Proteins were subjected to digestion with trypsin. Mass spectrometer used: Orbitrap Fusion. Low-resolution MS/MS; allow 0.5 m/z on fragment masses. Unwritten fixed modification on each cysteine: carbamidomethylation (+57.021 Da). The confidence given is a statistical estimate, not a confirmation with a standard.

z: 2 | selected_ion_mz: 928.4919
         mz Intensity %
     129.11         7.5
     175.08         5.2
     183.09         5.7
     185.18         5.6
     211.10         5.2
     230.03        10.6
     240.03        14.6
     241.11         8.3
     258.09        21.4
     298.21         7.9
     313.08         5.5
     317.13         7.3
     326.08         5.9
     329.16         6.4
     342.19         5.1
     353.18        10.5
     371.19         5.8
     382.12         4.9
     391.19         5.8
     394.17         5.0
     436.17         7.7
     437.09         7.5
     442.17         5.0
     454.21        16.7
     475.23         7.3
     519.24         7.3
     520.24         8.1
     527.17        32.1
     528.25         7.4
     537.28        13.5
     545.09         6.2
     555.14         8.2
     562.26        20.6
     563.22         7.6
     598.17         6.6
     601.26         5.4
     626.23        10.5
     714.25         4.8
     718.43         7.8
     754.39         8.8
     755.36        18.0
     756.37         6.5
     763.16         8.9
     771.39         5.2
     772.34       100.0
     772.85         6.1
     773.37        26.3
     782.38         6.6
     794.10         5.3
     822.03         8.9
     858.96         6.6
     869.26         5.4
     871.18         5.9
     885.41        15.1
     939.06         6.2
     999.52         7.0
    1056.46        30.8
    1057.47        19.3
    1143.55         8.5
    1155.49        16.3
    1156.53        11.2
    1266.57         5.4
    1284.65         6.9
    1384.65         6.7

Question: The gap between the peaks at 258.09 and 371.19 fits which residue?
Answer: Taking the difference yields 113.10, in agreement with leucine or isoleucine (L/I), residue mass 113.08.

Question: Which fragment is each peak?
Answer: 475.23: y4, 562.26: y5, 772.34: y7, 885.41: y8, 999.52: y9, 1056.46: y10, 1155.49: y11, 1384.65: y13, 258.09: b2, 371.19: b3, 129.11: y1-H2O, 754.39: y7-H2O, 755.36: y7-NH3, 240.03: b2-H2O, 353.18: b3-H2O, 454.21: b4-H2O, 555.14: b5-H2O, 782.38: b7-H2O, 230.03: a2, 563.22: y5 M+1, 756.37: y7-NH3 M+1, 1057.47: y10 M+1, 1156.53: y11 M+1

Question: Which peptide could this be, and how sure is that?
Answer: EQLTTQVGNIPLSNDVK [confident, 99%]

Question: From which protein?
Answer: Methyltransferase type 11 (Tery_1361, Q116A1), residues 718 to 734.